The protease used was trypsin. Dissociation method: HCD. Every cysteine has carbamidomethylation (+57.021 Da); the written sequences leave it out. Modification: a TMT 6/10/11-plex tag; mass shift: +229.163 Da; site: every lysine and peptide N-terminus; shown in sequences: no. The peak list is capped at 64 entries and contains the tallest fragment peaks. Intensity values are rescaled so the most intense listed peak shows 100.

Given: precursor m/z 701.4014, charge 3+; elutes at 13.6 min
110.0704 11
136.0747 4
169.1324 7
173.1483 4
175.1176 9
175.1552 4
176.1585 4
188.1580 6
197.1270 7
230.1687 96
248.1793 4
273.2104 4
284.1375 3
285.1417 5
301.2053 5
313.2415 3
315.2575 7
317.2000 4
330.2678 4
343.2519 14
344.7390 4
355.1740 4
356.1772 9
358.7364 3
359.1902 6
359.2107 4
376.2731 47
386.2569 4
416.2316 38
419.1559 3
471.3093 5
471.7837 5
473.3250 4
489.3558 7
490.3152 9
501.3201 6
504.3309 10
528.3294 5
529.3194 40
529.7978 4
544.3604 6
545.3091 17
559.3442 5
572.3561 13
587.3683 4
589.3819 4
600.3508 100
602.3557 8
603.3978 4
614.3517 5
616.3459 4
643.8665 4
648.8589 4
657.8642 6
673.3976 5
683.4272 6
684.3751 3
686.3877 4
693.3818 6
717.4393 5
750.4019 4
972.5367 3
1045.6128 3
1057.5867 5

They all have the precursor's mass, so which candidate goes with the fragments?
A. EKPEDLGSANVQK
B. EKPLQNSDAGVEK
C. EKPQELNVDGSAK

Candidate A.

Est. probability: 0.99
Fragment matches: 230.1687 is cleaved tag, 376.2731 is y1, 504.3309 is y2, 693.3818 is b9^2, 657.8642 is b8^2, 614.3517 is b7^2, 717.4393 is y4, 471.7837 is b4^2, 1057.5867 is b5, 603.3978 is y3, 750.4019 is b10^2, 359.2107 is b1, 648.8589 is b8-H2O^2, 684.3751 is b9-H2O^2, 358.7364 is b2^2, 1045.6128 is y8